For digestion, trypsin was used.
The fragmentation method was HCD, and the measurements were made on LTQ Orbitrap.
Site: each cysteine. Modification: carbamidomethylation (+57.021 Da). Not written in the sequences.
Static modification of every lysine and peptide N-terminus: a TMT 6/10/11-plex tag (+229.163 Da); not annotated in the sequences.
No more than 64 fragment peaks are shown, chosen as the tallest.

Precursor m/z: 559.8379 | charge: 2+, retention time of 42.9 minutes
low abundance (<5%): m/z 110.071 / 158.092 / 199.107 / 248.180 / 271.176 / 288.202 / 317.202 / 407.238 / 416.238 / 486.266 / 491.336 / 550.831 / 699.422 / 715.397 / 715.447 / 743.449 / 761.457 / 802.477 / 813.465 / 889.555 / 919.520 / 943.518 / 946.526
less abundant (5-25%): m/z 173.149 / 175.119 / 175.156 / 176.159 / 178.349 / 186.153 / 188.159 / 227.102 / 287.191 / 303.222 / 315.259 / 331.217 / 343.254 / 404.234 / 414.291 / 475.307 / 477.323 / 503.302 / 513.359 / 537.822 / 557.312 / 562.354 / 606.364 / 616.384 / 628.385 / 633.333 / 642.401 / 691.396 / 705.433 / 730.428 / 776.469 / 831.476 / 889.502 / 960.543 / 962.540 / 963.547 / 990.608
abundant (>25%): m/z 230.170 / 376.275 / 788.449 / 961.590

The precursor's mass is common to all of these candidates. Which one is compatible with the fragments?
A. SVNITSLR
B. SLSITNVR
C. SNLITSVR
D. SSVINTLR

Answer: D
Looking at matched b and y ions, we get 5 for A, 3 for B, 3 for C and 10 for D.

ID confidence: firm
Ions assigned: y1-17 at 158.09 | y1 at 175.12 | tag ion at 230.17 | y2-17 at 271.18 | y2 at 288.20 | b1 at 317.20 | b2 at 404.23 | a3 at 475.31 | y4-17 at 486.27 | b3 at 503.30 | p-18(2+) at 550.83 | b4 at 616.38 | y6 at 715.45 | b5 at 730.43 | y7 at 802.48 | b6-18 at 813.47 | b6 at 831.48